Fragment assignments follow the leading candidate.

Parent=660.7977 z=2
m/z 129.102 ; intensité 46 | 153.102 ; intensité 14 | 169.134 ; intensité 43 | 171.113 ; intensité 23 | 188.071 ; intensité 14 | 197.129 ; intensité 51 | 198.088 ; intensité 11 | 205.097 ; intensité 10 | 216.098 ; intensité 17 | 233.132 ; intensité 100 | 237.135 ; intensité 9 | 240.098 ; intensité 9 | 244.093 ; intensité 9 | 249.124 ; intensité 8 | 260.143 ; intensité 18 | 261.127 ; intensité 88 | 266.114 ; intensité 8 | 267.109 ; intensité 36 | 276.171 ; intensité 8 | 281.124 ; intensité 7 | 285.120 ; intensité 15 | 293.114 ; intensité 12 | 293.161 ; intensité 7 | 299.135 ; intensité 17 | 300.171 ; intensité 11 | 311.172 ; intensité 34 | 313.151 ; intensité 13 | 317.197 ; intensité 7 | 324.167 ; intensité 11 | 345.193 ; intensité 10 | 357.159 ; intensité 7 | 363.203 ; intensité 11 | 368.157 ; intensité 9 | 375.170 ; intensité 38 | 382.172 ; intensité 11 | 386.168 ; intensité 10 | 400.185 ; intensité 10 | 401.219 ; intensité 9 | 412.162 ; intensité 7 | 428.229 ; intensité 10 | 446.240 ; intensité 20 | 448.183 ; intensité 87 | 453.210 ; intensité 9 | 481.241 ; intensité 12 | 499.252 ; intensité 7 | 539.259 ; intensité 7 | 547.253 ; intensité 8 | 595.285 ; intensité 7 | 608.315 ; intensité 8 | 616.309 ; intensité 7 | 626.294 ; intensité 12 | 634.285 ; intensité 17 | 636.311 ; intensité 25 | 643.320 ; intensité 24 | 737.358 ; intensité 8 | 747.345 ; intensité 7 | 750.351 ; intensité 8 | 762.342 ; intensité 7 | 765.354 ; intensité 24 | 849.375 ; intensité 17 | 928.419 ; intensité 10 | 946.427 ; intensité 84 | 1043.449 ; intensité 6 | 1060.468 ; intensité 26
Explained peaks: a2 (233.132); b2 (261.127); y3 (448.183); y8 (946.427); b2-CH4SO (197.129); b3 (375.170); internal-HE (267.109); b3-CH4SO (311.172); y9 (1060.468); internal-PSQSVH (636.311); y7 (849.375); internal-NPS (299.135); y5 (634.285); internal-SQ (216.098); internal-PSQ (313.151); y2-H2O (293.114); internal-SQ-H2O (198.088); internal-SVH (324.167); internal-PSQS (400.185); y8-H2O (928.419); internal-SVHE (453.210); internal-VH (237.135); y4 (547.253); internal-PSQSV (499.252); y6 (762.342); b3-H2O (357.159); internal-NPS-H2O (281.124); y9-NH3 (1043.449)
Proposed peptide: M[Oxidation]LNPSQSVHEY, probability 99%
Modified residues: oxidation on M1; Chemical formula: C56H85N15O20S; Monoisotopic mass: 1319.5816 Da; Observed mass: 1319.581 Da

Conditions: Material from Caenorhabditis elegans was analysed. Recorded for this sample: strain: syp-4::ha(ie29); gfp::cosa-1(meIs8); genotype: HA-tagged SYP-4, GFP-tagged COSA-1; material: meiotic nuclei from germline; time: young adult (48 hours after L1); medium: peptone-enriched nematode growth medium with E. coli OP50; treatment: bait: anti-HA antibody (SYP-4::HA); extract: anti-HA immunoprecipitation, in-gel digestion. The peptides come from proteins digested with chymotrypsin.